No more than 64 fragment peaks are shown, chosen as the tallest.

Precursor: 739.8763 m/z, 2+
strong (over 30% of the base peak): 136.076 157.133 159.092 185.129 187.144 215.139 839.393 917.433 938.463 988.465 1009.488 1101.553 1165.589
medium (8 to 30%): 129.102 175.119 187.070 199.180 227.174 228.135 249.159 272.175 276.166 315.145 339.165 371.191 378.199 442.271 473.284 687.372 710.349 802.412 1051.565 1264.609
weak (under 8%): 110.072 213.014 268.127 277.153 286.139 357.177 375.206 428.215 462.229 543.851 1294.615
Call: ALEGVAVEFTGETR
Confidence in the match: secure, 99%
Monoisotopic mass: 1477.7413 Da
Cleavages seen: 10 of 13
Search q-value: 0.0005
Stretches of unproven order: A1-L2, F9-T10, G11-E12
Annotation:
175.119  y1 +R
276.166  y2 +T
462.229  y4 +GE
710.349  y6 +FT
839.393  y7 +E
938.463  y8 +V
1009.488  y9 +A
1165.589  y11 +GV
1294.615  y12 +E
185.129  b2 +AL
371.191  b4 +EG
157.133  a2
228.135  internal-GVA
268.127  internal-EGV-18
286.139  internal-EGV
357.177  internal-EGVA

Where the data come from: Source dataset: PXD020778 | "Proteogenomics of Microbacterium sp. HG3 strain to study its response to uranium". Source organism: Microbacterium sp. Sample conditions: strain: HG3. The peptides result from digestion with trypsin. Instrument | Q Exactive HF.